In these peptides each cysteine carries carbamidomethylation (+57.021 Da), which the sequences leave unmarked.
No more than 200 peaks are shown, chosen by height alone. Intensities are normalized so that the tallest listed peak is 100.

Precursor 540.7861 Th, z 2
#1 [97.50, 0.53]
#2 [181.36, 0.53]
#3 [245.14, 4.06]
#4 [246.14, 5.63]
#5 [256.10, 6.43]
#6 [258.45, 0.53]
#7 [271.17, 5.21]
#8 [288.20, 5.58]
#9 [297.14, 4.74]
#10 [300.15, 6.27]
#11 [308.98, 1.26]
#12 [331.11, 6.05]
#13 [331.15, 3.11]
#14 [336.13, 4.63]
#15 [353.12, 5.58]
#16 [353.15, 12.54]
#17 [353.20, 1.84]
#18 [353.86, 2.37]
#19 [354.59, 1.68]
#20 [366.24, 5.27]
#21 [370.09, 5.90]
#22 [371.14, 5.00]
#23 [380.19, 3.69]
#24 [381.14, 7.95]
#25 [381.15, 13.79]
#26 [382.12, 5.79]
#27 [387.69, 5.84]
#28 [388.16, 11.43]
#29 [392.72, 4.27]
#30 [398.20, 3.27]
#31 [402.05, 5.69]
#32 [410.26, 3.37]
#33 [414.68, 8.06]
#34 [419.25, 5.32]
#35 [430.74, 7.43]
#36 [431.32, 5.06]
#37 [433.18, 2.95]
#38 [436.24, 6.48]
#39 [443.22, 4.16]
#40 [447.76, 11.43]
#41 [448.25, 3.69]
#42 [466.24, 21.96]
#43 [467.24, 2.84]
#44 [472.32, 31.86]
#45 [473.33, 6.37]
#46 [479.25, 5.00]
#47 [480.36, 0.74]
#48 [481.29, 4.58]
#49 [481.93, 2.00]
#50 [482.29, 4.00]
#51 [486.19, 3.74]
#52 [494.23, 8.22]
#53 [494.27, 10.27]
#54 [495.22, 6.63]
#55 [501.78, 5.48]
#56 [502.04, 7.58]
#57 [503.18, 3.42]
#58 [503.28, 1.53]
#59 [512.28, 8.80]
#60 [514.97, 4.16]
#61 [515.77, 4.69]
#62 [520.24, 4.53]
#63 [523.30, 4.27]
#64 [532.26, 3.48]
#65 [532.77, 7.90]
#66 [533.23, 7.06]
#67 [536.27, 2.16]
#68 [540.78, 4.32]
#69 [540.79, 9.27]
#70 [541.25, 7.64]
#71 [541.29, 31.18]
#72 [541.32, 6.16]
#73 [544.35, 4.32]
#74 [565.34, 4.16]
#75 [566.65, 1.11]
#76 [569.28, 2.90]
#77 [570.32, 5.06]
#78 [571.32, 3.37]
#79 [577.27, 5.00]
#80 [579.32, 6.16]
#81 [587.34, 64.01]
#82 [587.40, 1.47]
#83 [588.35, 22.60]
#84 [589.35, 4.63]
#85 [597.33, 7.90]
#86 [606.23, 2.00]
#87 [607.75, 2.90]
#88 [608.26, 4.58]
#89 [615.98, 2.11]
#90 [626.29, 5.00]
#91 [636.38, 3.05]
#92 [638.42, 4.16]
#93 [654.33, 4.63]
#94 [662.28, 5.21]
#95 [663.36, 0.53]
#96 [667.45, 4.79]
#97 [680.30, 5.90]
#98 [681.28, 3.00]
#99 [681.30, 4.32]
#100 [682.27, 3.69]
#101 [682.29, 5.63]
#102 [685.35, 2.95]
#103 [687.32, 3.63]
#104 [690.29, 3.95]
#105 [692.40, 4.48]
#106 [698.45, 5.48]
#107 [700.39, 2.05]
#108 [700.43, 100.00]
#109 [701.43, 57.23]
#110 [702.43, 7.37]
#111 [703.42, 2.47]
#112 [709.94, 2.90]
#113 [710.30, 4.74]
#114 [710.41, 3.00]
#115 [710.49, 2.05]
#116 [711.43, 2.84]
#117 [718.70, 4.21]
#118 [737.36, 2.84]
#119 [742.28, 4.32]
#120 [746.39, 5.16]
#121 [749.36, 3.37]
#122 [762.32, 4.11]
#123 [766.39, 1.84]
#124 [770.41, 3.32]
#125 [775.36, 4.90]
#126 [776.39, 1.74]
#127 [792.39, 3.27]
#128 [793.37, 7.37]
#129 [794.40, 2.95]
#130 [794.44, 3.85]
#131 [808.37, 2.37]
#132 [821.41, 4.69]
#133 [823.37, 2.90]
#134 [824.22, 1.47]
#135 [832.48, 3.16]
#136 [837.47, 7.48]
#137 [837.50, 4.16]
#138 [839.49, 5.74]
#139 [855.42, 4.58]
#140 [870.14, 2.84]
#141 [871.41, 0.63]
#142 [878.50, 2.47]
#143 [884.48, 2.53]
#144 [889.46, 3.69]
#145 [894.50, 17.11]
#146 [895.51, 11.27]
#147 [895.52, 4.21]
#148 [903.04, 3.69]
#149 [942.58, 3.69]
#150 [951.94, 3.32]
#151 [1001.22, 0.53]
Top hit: GEGHLDALLR, 0.99
Calculated monoisotopic mass: 1079.5724 Da | Error: -13.6 ppm | Share of listed intensity explained: 48% | Bonds covered: 8 of 9 | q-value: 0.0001
Peaks accounted for:
271.17 y2-NH3
288.20 y2
300.15 int. LDA
353.15 a4
381.15 b4
419.25 y7++
447.76 y8++
466.24 a5
467.24 a5 iso1
472.32 y4
473.33 y4 iso1
494.23 b5
512.28 y9++
540.79 precursor++
570.32 y5-NH3
571.32 y5-NH3 iso1
587.34 y5
588.35 y5 iso1
589.35 y5 iso2
662.28 b7-H2O
680.30 b7
681.30 b7 iso1
700.43 y6
701.43 y6 iso1
702.43 y6 iso2
775.36 b8-H2O
793.37 b8
837.50 y7
894.50 y8
895.51 y8 iso1

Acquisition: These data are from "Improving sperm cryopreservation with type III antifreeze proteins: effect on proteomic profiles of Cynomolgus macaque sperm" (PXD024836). Experimental condition: organism: Macaca fascicularis; material: sperm. Digestion protease: trypsin. The peptides were measured on timsTOF Pro.